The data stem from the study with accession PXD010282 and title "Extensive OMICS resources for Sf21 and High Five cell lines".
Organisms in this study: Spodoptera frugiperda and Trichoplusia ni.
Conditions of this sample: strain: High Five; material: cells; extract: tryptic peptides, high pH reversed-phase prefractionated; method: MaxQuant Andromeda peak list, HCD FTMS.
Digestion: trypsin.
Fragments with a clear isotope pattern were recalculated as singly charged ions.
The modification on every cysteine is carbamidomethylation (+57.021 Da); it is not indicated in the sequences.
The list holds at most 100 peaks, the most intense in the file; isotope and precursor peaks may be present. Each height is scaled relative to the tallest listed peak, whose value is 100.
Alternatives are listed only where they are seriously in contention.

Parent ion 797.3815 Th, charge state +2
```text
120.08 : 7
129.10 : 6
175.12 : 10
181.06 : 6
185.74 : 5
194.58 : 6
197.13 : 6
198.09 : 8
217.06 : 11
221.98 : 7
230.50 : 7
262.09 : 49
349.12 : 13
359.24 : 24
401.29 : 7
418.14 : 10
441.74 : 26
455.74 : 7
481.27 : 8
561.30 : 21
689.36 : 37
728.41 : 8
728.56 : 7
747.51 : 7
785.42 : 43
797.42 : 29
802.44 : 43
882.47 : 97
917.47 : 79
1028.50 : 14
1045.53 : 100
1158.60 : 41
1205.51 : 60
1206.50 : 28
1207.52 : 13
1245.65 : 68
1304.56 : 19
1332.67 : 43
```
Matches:
1. M[Oxidation]NSSLQDIQSDIAR [very high, 99%]
Modified residues: oxidation on M1
Molecular formula: C63H108N20O26S
Precursor mass error: +1.3 ppm
Intensity explained: 62%
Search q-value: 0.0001
Neutral mass: 1592.748 Da
Residues whose order the peaks leave open: M1-N2, S10-D11, I12-A13
Annotation: 175.12 is y1, 359.24 is y3, 561.30 is y5, 689.36 is y6, 802.44 is y7, 917.47 is y8, 1045.53 is y9, 1158.60 is y10, 1245.65 is y11, 1332.67 is y12, 262.09 is b2, 349.12 is b3, 785.42 is y7-NH3, 1028.50 is y9-NH3, 198.09 is b2-CH4SO, 418.14 is b4-H2O